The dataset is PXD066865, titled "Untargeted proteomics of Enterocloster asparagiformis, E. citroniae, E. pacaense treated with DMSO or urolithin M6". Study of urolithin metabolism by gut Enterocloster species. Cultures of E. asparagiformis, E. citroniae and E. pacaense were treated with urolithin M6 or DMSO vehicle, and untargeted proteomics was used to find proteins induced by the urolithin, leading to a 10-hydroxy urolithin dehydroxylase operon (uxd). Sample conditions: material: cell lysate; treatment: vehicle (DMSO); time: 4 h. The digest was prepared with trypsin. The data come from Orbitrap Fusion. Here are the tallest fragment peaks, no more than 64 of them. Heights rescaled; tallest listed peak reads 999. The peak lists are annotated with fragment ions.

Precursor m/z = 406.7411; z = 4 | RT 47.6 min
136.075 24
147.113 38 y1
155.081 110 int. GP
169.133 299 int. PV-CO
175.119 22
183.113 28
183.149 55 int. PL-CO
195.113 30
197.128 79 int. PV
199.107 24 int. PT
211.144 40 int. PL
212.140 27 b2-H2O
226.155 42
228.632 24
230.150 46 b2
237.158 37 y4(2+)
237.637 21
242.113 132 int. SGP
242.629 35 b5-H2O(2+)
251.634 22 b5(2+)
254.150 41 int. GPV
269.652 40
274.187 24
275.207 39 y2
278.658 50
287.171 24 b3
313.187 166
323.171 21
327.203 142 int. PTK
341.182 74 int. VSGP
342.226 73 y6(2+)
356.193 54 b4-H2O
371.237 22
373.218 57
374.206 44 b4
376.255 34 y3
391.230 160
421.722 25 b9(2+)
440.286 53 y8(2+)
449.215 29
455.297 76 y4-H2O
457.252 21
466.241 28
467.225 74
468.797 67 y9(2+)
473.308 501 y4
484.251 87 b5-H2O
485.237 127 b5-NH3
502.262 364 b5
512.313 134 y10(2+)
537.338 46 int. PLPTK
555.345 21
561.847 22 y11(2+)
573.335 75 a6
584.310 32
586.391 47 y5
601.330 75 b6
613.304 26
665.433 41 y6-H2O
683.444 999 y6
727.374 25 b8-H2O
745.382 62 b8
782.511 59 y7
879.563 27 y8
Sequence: KTGSQVSGPVPLPTKK
Reliability: 0.99
Modified residues: none; Chemical formula: C72H126N20O22; Calculated mass: 1622.9356 Da; Precursor error: -0.2 ppm; Share of listed intensity explained: 82%; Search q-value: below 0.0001; Stretches of unproven order: K1-T2